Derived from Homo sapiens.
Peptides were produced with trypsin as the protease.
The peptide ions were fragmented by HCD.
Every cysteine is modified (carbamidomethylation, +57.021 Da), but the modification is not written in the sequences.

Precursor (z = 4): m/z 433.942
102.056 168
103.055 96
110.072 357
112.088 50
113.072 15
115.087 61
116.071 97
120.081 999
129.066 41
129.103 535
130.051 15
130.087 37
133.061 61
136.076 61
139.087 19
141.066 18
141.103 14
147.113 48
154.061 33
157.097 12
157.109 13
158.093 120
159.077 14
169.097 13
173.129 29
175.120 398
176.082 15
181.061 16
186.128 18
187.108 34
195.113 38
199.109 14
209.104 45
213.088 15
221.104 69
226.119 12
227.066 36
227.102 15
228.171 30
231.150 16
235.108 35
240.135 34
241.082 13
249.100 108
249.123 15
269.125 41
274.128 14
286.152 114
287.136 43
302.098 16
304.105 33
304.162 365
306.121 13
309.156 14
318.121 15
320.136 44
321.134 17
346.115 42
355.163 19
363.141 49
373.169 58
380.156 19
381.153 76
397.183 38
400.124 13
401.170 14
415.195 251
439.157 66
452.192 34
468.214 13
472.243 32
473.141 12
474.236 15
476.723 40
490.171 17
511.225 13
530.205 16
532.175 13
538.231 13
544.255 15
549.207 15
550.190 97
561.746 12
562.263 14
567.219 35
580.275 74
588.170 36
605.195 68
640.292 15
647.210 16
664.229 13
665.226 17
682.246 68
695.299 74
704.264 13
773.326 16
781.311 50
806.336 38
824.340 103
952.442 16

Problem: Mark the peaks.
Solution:
- Imm-E, 102.056
- Imm-H, 110.072
- Imm-R-NH3, 112.088
- Imm-F, 120.081
- y1-H2O, 157.109
- y1-NH3, 158.093
- y1, 175.120
- HA internal, 209.104
- b2-NH3, 227.066
- VK internal, 228.171
- y2-H2O, 286.152
- y2-NH3, 287.136
- ADD internal, 302.098
- y2, 304.162
- b3-H2O, 363.141
- y12++++, 373.169
- b3, 381.153
- ADDV internal, 401.170
- y3-H2O, 415.195
- HADD internal, 439.157
- b4, 452.192
- y7-NH3++, 468.214
- DVKE internal, 472.243
- y7++, 476.723
- b5-H2O, 549.207
- b5-NH3, 550.190
- y4-H2O, 562.263
- b5, 567.219
- y4, 580.275
- b6-H2O, 664.229
- b6-NH3, 665.226
- b6, 682.246
- y5, 695.299
- b7, 781.311
- y6-H2O, 806.336
- y6, 824.340
- y7, 952.442

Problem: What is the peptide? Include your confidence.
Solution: DQHADDVKEDFEER
Confidence: 0.98
Alternative assignments: nothing close